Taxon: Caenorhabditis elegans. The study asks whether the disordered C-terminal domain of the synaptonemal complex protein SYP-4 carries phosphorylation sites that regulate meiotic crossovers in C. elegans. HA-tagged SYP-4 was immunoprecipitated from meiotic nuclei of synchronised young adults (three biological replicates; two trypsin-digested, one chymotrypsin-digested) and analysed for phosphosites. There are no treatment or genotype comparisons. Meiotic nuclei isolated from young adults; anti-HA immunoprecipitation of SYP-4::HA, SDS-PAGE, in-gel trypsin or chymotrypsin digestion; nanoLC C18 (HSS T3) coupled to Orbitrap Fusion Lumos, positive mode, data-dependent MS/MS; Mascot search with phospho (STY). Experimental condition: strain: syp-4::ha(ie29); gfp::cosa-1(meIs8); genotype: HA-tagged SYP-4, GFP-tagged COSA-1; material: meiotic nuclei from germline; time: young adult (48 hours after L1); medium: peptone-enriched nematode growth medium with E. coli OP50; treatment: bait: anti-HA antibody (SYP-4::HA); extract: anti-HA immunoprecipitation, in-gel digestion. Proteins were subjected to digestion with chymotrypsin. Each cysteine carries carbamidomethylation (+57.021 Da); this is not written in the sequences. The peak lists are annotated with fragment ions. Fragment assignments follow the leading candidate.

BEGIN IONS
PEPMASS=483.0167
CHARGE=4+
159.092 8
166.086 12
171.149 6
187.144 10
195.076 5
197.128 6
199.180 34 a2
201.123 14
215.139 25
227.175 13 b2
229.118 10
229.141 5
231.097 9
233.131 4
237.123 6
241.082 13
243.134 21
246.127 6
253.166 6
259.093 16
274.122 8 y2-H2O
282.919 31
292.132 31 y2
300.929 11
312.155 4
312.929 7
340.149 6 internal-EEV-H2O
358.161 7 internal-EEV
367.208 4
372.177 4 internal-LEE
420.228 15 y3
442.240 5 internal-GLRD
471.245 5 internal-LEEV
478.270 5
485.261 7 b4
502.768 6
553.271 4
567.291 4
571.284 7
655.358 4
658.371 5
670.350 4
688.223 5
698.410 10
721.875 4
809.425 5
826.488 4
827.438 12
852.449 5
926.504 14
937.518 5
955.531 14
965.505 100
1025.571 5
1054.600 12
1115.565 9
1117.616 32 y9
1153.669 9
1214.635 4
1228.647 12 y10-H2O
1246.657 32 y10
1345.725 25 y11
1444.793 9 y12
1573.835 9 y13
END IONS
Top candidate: ILEEVVEGLRDQKKCL 99%
Elemental formula: C83H145N23O27S
Calculated monoisotopic mass: 1928.0401 Da
Precursor mass error: -1.2 ppm
Intensity explained: 34%
Species: Caenorhabditis elegans
Neutral mass: 1928.038 Da
Cleavage: one end was not made by the enzyme
Order not fixed by the main ion series: G8-K13, C15-L16